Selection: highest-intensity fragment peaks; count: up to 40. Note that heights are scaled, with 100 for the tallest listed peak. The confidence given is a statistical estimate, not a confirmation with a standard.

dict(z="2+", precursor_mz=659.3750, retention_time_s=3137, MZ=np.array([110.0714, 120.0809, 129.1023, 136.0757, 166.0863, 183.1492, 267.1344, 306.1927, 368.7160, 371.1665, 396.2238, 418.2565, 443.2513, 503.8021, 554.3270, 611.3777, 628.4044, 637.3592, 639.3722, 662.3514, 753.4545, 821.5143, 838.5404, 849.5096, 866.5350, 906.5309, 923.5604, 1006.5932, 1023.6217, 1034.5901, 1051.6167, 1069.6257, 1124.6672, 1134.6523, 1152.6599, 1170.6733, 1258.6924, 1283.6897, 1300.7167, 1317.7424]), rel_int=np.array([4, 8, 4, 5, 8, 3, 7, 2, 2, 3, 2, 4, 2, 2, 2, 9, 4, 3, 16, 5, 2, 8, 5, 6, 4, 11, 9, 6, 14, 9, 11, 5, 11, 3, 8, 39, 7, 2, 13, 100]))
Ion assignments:
120.0809  F immonium
166.0863  y1
267.1344  y2
368.7160  b6-NH3^2
396.2238  internal PLGQ
443.2513  b3-NH3
639.3722  b5-NH3
662.3514  y6
753.4545  b6
838.5404  a7
849.5096  b7-NH3
866.5350  b7
906.5309  b8-NH3
923.5604  b8
1023.6217  a9
1034.5901  b9-NH3
1051.6167  b9
1124.6672  a10
1134.6523  b10-H2O
1152.6599  b10
1317.7424  p
Interpretation: RFRPVPLGQTF (firm)
Matched intensity: 66% | Bond coverage: 6 of 10 | Protein: Activating signal cointegrator 1 complex subunit 3 (ASCC3, Q8N3C0) | Position in protein: 675-685 | Species: Homo sapiens | Neutral mass: 1316.735 Da | Order taken from the database: R1-V5

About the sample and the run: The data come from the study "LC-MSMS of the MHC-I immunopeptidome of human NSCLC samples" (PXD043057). Derived from Homo sapiens. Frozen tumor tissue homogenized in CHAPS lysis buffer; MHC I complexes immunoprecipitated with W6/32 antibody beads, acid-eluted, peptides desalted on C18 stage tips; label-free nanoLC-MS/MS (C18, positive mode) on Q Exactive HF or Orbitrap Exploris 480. Recorded for this sample: material: lung tumor tissue; clinical group: non-small cell lung carcinoma; extract: MHC class I immunoprecipitation (W6/32), eluted peptides. The peptides under study were measured in the absence of a protease digestion step.